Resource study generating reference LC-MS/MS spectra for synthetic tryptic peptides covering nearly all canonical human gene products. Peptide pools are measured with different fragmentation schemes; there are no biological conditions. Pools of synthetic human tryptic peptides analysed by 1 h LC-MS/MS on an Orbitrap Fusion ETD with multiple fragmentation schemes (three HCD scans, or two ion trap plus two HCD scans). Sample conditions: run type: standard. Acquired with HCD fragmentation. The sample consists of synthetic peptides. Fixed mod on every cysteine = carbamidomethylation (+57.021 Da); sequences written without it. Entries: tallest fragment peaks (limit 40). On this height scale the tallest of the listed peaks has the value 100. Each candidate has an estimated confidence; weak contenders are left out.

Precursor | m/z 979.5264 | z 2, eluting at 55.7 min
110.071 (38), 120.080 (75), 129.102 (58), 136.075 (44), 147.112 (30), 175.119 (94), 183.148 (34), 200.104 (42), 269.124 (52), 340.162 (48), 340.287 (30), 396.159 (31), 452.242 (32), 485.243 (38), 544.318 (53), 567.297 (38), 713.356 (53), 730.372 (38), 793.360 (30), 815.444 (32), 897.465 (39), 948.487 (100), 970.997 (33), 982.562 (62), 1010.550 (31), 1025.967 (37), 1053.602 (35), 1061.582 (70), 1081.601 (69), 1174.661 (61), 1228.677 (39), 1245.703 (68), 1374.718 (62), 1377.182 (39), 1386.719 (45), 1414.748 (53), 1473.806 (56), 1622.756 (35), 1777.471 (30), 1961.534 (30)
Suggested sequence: GAAERVEALLAFGEGLAQR, 0.99
Modifications: none; Elemental formula: C85H140N26O27; Calculated monoisotopic mass: 1957.0381 Da; Intensity explained: 66%; Bond coverage: 12 of 18; Precursor neutral mass: 1957.038 Da
Assigned peaks:
110.071 38 n/a
120.080 75 Imm-F
129.102 58 n/a
136.075 44 n/a
147.112 30 n/a
175.119 94 y1
183.148 34 n/a
200.104 42 b3
269.124 52 n/a
340.162 48 n/a
340.287 30 n/a
396.159 31 n/a
452.242 32 n/a
485.243 38 b5
544.318 53 y5
567.297 38 b6-17
713.356 53 b7
730.372 38 y7
793.360 30 n/a
815.444 32 y15^2
897.465 39 b9
948.487 100 y9
970.997 33 p-17^2
982.562 62 a10
1010.550 31 b10
1025.967 37 n/a
1053.602 35 a11
1061.582 70 y10
1081.601 69 b11
1174.661 61 y11
1228.677 39 b12
1245.703 68 y12
1374.718 62 y13
1377.182 39 n/a
1386.719 45 n/a
1414.748 53 b14
1473.806 56 y14
1622.756 35 n/a
1777.471 30 n/a
1961.534 30 n/a